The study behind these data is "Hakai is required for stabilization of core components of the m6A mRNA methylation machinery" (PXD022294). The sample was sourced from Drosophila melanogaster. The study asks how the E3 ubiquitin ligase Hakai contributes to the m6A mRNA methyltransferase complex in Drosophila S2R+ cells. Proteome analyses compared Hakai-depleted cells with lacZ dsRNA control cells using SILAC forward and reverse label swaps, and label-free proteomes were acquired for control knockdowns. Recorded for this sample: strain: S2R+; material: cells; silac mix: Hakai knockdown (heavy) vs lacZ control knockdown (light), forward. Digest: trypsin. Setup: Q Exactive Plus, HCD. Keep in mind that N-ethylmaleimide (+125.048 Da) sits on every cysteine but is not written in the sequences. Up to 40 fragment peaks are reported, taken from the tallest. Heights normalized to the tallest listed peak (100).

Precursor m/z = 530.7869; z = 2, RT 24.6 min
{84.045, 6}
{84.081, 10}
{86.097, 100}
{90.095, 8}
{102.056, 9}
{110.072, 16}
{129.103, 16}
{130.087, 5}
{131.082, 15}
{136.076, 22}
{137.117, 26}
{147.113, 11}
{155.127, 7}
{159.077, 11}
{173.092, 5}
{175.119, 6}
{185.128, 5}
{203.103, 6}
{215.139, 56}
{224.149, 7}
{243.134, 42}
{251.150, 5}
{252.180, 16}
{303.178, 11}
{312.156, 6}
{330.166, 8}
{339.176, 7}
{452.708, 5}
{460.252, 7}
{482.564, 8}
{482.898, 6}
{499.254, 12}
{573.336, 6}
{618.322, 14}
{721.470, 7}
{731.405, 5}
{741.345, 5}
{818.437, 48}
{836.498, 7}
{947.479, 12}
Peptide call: IESLTQQNK (secure)
Cleavages seen: 5 of 8 | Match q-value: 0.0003 | Measured neutral mass: 1059.559 Da | Order not fixed by the main ion series: T5-N8
Fragment ions:
{84.045, 6} = immonium E-H2O
{84.081, 10} = immonium K-NH3
{86.097, 100} = immonium L/I
{90.095, 8} = unassigned
{102.056, 9} = immonium E
{110.072, 16} = unassigned
{129.103, 16} = y1-H2O
{130.087, 5} = y1-NH3
{131.082, 15} = unassigned
{136.076, 22} = unassigned
{137.117, 26} = unassigned
{147.113, 11} = y1
{155.127, 7} = unassigned
{159.077, 11} = unassigned
{173.092, 5} = unassigned
{175.119, 6} = unassigned
{185.128, 5} = unassigned
{203.103, 6} = unassigned
{215.139, 56} = a2
{224.149, 7} = unassigned
{243.134, 42} = b2
{251.150, 5} = unassigned
{252.180, 16} = unassigned
{303.178, 11} = unassigned
{312.156, 6} = b3-H2O
{330.166, 8} = b3
{339.176, 7} = unassigned
{452.708, 5} = unassigned
{460.252, 7} = unassigned
{482.564, 8} = unassigned
{482.898, 6} = unassigned
{499.254, 12} = unassigned
{573.336, 6} = unassigned
{618.322, 14} = y5
{721.470, 7} = unassigned
{731.405, 5} = y6
{741.345, 5} = unassigned
{818.437, 48} = y7
{836.498, 7} = unassigned
{947.479, 12} = y8